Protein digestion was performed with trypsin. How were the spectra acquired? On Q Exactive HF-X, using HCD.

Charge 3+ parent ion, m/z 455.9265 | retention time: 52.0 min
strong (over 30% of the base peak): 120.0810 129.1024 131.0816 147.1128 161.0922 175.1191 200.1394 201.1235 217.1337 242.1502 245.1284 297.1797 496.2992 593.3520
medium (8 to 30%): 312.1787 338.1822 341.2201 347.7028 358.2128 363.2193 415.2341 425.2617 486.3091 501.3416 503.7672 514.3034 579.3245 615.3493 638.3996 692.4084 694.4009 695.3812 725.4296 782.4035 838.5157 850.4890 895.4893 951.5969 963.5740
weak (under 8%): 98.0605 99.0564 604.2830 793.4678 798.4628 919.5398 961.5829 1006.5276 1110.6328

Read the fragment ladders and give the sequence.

The neutral mass calculated from the precursor m/z 455.9265 and charge 3+ is 1364.758 Da.

y ladder, starting at 19.018 for water plus a proton, read from the C-terminus:
y1 175.1191: +156.1013 = R
y2 312.1787: +137.0596 = H
y3 425.2617: +113.0830 = L/I
y4 496.2992: +71.0375 = A
y5 593.3520: +97.0528 = P
y6 694.4009: +101.0489 = T
y7 793.4678: +99.0669 = V
y8 850.4890: +57.0212 = G
y9 963.5740: +113.0850 = L/I
y10 1110.6328: +147.0588 = F
From the final y ion to the full peptide (MH+): 255.13 = a gap, not read here

Putting the steps together: [255.13 Da]FLGVTPALHR. This is not a full sequence. Mass does not tell L from I, so L stands for either.

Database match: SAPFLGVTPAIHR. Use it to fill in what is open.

SAP weighs 255.122, for the gap of 255.13.
Its calculated mass is 1364.756 Da, and the precursor gives 1364.758.

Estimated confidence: 99%
Ions assigned: y5 593.35, a2 131.08, y5 2+ 297.18, F immonium 120.08, y1 175.12, y4 496.30, y8 850.49, y3 425.26, int(PFLG) 415.23, y6 694.40, int(PFLGV) 514.30, y2 312.18, y9 963.57, int(PFL) 358.21, y6 2+ 347.70, int(PFLGVT) 615.35, y7 793.47, y10 1110.63